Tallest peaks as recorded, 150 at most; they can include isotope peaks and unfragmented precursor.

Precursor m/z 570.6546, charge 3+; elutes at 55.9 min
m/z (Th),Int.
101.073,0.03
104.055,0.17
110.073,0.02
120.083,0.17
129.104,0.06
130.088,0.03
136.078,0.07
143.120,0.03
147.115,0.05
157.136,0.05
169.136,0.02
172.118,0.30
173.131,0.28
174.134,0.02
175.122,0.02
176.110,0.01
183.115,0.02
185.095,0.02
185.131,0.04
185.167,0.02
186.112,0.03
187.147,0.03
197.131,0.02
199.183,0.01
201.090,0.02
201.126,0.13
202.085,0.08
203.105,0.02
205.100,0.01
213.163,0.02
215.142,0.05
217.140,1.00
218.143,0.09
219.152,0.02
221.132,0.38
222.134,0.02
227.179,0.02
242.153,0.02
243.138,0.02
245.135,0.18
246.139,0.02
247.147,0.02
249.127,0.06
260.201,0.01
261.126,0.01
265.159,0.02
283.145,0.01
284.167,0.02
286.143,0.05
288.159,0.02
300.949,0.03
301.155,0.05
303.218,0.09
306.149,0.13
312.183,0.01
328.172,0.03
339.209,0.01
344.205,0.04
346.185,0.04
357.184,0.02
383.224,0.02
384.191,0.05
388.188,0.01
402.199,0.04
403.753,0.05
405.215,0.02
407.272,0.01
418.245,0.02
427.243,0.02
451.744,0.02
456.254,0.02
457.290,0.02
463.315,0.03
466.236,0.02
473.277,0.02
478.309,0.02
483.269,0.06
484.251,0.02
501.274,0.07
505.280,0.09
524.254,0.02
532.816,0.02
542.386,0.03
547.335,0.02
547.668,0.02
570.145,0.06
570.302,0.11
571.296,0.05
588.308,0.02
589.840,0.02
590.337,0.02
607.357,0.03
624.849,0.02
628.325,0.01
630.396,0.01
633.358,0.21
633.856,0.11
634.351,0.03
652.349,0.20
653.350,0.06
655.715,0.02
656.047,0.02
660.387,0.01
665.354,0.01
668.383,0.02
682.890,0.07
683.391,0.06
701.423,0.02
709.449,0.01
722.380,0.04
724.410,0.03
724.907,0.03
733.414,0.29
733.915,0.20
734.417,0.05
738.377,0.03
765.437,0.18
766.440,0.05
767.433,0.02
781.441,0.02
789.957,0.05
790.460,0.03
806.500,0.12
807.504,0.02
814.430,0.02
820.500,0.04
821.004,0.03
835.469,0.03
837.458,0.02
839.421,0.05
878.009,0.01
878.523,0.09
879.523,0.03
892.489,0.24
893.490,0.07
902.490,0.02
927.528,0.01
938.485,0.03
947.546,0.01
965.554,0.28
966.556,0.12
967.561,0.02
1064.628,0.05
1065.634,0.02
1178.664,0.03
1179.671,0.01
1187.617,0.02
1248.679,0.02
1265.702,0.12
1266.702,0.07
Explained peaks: 147.115 -> y1+; 303.218 -> y2+; 418.245 -> y3+; 505.280 -> y4+; 652.349 -> y5+; 765.437 -> y6+; 383.224 -> y6++; 878.523 -> y7+; 965.554 -> y8+; 1064.628 -> y9+; 532.816 -> y9++; 1178.664 -> y10+; 589.840 -> y10++; 1265.702 -> y11+; 633.358 -> y11++; 682.890 -> y12++; 733.414 -> y13++; 789.957 -> y14++; 245.135 -> b2+; 346.185 -> b3+; 129.104 -> y1-H2O+; 130.088 -> y1-NH3+; 947.546 -> y8-H2O+; 1248.679 -> y11-NH3+; 724.410 -> y13-H2O++; 724.907 -> y13-NH3++; 781.441 -> y14-NH3++; 328.172 -> b3-H2O+; 427.243 -> b4-H2O+; 628.325 -> b6-H2O+; 814.430 -> b8-H2O+; 217.140 -> a2+; 173.131 -> TV-CO internal; 183.115 -> TV-H2O internal; 187.147 -> IT-CO internal; 197.131 -> IT-H2O internal; 199.183 -> LL-CO internal; 201.126 -> TV internal; 202.085 -> SN internal; 215.142 -> IT internal; 227.179 -> LL internal; 283.145 -> VSN-H2O internal; 288.159 -> TVS internal; 301.155 -> VSN internal; 388.188 -> SNVS internal; 104.055 -> immonium M; 120.083 -> immonium F; 174.134 -> TV-CO internal isotope; 218.143 -> a2+ isotope; 246.139 -> b2+ isotope; 590.337 -> y10++ isotope; 633.856 -> y11++ isotope; 653.350 -> y5+ isotope; 683.391 -> y12++ isotope; 733.915 -> y13++ isotope; 734.417 -> y13++ 2nd isotope; 766.440 -> y6+ isotope; 790.460 -> y14++ isotope; 879.523 -> y7+ isotope; 966.556 -> y8+ isotope; 967.561 -> y8+ 2nd isotope; 1065.634 -> y9+ isotope; 1179.671 -> y10+ isotope; 1266.702 -> y11+ isotope
Peptide candidates:
1) MITVSNVSLLFSDRK (near certain)
Matched intensity: 61%; Protein match: ABC-F family ATPase (CKN69_04110, A0A2R7ZUQ6); Location: 1-15; Precursor neutral mass: 1708.942 Da; Residues whose order the peaks leave open: none

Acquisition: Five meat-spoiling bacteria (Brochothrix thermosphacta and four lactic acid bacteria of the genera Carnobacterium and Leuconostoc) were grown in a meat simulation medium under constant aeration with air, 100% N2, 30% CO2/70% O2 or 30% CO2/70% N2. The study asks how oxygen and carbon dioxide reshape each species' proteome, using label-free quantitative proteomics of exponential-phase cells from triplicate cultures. Experimental condition: material: bacterial cells; medium: meat simulation medium; time: exponential growth phase. Digest: trypsin. Precursors were fragmented using HCD; instrument: Q Exactive HF-X.